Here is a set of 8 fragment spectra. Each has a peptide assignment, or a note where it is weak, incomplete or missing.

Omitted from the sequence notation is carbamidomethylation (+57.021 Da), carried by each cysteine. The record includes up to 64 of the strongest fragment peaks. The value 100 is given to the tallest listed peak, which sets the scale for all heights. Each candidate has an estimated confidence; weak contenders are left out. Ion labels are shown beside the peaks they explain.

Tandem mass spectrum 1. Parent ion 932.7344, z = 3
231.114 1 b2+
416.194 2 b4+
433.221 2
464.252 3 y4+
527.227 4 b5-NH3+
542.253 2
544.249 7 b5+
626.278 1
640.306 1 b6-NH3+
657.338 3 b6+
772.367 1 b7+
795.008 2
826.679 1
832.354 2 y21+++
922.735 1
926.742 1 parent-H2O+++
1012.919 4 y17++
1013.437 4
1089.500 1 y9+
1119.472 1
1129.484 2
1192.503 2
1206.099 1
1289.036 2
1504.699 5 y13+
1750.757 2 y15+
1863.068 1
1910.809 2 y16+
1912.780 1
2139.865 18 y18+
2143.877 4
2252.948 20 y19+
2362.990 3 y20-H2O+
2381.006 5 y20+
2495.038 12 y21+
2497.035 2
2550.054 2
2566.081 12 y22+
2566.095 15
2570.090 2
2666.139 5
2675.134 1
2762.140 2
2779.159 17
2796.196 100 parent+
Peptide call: MVANQLDNCMN(deam)GQMVEHLMDSVMK
Assignment confidence: 85%
Close rivals: another sequence or form (confidence 15%)
Chemical formula: C112H186N32O39S6
Matched intensity: 74%
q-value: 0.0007
Measured neutral mass: 2795.181 Da

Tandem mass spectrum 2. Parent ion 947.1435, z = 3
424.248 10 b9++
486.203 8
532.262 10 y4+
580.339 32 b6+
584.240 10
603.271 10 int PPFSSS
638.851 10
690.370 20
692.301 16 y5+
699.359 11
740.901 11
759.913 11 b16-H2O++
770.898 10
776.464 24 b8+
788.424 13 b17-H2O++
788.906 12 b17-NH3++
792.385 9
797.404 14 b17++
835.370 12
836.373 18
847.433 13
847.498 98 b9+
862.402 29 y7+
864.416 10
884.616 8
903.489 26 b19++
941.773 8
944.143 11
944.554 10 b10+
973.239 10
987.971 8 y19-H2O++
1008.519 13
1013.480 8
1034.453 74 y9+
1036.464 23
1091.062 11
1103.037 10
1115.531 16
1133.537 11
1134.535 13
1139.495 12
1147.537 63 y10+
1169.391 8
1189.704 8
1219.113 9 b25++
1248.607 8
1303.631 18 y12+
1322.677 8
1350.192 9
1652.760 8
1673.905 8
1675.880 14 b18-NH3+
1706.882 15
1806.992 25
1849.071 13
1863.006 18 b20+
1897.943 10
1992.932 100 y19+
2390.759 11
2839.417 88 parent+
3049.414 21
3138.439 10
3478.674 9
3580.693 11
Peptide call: SPKPVAPVAPPFSSSSGVLGN(deam)GLCELDR
Assignment confidence: 90%
Chemical formula: C124H199N33O41S
Matched intensity: 60%
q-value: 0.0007
Measured neutral mass: 2838.409 Da

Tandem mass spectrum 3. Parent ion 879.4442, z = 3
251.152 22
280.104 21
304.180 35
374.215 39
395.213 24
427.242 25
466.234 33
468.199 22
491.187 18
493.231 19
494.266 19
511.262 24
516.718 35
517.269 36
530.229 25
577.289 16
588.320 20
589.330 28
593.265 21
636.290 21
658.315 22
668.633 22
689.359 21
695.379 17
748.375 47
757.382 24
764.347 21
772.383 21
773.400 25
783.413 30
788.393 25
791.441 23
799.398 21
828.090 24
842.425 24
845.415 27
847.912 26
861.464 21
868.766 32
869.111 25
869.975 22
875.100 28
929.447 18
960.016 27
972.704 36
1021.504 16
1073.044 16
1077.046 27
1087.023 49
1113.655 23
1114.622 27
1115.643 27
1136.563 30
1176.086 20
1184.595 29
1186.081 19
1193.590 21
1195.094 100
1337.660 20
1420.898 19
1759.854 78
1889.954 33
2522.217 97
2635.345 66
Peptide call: no reliable match
Measured neutral mass: 2635.311 Da

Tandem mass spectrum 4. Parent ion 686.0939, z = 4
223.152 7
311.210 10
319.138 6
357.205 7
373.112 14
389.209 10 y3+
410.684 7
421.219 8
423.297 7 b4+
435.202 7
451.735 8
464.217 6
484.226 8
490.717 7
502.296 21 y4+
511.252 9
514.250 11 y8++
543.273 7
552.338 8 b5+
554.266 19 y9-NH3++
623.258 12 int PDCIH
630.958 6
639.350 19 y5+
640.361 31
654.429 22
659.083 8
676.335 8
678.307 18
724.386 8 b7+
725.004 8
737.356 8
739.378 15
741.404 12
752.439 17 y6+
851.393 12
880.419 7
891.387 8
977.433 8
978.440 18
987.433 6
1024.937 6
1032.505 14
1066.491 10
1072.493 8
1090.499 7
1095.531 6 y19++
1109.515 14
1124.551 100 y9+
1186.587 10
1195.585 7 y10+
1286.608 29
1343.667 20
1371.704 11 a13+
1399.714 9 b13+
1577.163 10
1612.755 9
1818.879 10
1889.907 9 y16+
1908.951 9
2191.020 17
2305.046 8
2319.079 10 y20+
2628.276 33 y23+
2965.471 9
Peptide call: LPVLEN(deam)GKPDTSFFAPDCIHLNQK
Assignment confidence: 95%
Chemical formula: C123H189N31O38S
Matched intensity: 39%
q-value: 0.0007
Measured neutral mass: 2740.346 Da

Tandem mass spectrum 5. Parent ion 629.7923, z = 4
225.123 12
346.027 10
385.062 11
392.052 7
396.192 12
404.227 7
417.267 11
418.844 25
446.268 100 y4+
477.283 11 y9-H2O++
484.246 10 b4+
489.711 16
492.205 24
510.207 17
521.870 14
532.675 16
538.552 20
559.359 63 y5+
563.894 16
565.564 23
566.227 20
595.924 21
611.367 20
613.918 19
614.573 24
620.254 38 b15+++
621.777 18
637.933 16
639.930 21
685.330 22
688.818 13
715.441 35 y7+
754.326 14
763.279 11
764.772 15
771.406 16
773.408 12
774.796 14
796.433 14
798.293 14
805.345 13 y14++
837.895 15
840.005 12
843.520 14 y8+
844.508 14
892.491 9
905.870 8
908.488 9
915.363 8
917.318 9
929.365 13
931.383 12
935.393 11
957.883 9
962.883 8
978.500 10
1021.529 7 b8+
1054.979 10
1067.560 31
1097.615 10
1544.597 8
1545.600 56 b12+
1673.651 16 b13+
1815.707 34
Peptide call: TRPEFYLNSHM(ox)DQQGVISAIR plus a calcium ion in place of two protons (+37.947 Da), site not determined
Assignment confidence: 35%
Close rivals: another sequence or form (confidence 65%)
Measured neutral mass: 2515.140 Da

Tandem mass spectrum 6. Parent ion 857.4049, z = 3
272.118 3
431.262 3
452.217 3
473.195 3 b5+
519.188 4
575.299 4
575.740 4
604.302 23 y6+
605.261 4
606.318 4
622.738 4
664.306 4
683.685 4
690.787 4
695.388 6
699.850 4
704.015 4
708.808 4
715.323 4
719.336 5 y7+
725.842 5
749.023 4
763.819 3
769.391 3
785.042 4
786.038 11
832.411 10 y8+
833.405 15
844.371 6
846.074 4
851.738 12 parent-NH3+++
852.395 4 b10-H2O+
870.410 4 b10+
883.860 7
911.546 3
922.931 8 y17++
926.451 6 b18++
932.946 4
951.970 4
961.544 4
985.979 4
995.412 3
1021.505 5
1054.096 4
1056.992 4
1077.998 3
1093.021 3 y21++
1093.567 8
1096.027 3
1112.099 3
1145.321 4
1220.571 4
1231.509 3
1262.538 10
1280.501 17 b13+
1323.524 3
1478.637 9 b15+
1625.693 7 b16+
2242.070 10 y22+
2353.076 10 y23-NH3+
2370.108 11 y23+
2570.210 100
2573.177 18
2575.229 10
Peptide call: AEQGSGPVSGEKDVVFLIDGSEGVR, carrying a calcium ion in place of two protons (+37.947 Da) at an undetermined site
Assignment confidence: 90%
Measured neutral mass: 2569.193 Da

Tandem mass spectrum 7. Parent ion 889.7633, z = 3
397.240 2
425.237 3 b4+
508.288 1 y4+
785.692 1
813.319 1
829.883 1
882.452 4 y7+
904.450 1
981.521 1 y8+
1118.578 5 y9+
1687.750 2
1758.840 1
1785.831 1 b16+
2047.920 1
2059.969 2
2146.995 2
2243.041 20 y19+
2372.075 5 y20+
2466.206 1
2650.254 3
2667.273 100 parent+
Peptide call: (+26)-LGVEPSHDDCVSVQHVCTIVSFR
Assignment confidence: 35%
Close rivals: another sequence or form (confidence 65%)
Measured neutral mass: 2666.268 Da

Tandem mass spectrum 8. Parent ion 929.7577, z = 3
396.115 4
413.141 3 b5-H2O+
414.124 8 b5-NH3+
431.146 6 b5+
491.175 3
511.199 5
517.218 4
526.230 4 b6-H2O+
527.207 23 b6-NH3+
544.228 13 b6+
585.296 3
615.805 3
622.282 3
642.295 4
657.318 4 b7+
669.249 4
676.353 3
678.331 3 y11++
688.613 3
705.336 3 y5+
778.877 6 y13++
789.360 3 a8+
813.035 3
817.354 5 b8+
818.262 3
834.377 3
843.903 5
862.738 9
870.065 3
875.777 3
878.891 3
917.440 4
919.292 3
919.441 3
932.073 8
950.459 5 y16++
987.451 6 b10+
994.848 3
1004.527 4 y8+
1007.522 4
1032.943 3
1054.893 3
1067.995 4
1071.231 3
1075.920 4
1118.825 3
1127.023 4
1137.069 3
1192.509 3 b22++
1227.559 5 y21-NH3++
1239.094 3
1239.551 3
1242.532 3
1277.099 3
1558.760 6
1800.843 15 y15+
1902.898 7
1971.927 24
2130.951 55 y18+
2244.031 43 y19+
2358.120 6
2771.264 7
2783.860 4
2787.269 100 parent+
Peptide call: SN(deam)GGNLLCAVDESNDHVLSVWDWAK
Assignment confidence: 85%
Close rivals: another sequence or form (confidence 15%)
Chemical formula: C120H179N33O42S
Matched intensity: 63%
Measured neutral mass: 2786.251 Da

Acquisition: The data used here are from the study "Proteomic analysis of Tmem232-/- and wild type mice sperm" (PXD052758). organism=Mus musculus. The digestion used trypsin. Instrument of acquisition: timsTOF Pro. Charge deconvolution was applied to those fragments whose charge was readable.